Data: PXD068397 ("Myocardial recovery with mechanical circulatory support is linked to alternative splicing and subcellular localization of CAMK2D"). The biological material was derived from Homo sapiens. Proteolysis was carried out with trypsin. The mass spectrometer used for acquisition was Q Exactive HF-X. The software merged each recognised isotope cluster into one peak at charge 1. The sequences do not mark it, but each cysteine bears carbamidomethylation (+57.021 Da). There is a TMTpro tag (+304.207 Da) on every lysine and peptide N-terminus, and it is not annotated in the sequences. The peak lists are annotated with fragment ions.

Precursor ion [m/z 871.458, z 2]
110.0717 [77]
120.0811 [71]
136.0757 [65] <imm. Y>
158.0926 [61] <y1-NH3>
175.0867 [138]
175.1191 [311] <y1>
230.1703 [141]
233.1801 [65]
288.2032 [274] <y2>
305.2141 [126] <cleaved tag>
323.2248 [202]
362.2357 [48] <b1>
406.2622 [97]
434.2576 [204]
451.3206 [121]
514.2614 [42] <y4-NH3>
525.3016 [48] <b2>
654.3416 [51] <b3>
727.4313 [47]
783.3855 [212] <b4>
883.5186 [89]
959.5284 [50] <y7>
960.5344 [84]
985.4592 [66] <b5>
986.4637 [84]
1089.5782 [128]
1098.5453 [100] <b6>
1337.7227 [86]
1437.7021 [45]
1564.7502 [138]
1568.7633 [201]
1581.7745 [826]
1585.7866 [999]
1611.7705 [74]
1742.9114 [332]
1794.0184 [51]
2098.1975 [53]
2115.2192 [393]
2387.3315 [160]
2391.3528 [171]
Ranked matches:
1. GYEEW(ox)LLNEIR, probability 90%
PTMs: oxidation on W5 | Formula: C73[13C]7H121N17[15N]2O24 | Theoretical neutral mass: 1740.9007 Da | Share of listed intensity explained: 22% | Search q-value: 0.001 | Neutral mass: 1740.901 Da | Stretches of unproven order: L7-E9